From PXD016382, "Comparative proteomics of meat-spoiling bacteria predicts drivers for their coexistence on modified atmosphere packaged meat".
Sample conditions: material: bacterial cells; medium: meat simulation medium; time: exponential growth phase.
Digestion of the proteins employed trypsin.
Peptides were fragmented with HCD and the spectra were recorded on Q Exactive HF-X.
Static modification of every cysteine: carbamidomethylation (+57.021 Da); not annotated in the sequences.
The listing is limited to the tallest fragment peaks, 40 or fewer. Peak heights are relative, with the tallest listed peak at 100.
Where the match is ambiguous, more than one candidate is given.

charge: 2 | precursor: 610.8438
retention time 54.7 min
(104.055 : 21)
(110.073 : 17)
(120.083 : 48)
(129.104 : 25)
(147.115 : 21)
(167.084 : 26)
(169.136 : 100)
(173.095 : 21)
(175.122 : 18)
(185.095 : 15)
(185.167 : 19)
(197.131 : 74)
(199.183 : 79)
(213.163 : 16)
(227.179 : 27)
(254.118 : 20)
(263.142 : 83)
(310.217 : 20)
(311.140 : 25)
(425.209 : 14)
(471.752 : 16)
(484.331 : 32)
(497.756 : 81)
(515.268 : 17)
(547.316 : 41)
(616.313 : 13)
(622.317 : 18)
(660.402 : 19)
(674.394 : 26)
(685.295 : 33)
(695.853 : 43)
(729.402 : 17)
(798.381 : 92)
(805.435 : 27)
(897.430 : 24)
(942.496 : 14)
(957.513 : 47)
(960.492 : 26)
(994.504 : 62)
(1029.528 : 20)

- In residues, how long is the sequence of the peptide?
  Its length is 10 residues.

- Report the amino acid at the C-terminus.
  Lysine [K].

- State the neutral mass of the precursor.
  Subtract 1.00728 from the m/z and multiply the result by 2: 1219.673 Da.

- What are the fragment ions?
  104.055: immonium M
129.104: y1-H2O
147.115: y1
199.183: a2
227.179: b2
310.217: LPV internal
425.209: y3
497.756: y8++
685.295: y5
798.381: y6
994.504: y8

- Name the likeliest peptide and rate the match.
  LLPVIMEYDK
Assignment confidence: 99%
Also possible: none close

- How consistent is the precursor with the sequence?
  From the calculated m/z, 610.8334, an error of +17.0 ppm follows.